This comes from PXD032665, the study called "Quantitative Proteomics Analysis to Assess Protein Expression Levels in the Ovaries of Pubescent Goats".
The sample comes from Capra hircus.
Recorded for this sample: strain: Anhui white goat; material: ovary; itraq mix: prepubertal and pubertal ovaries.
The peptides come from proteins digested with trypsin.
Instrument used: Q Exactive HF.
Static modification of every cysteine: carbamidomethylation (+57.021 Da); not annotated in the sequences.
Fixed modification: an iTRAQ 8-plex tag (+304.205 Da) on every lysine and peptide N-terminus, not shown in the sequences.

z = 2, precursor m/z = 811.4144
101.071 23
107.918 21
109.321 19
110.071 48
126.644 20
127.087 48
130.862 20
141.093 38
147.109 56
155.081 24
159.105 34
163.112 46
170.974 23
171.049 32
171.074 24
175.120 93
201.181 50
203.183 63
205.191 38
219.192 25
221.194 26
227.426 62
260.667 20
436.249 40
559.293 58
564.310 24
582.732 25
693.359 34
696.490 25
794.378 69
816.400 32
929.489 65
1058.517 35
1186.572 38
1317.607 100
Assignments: imm Q (101.071), y1 (175.120), b1 (436.249), y5 (559.293), b2 (564.310), b3 (693.359), y7 (816.400), y8 (929.489), y9 (1058.517), y10 (1186.572)
Top hit: MQELQEAQNAR, 0.99
Error: -3.3 ppm
Matched intensity: 32%
Backbone bonds with an ion: 6 of 10
Observed mass: 1620.814 Da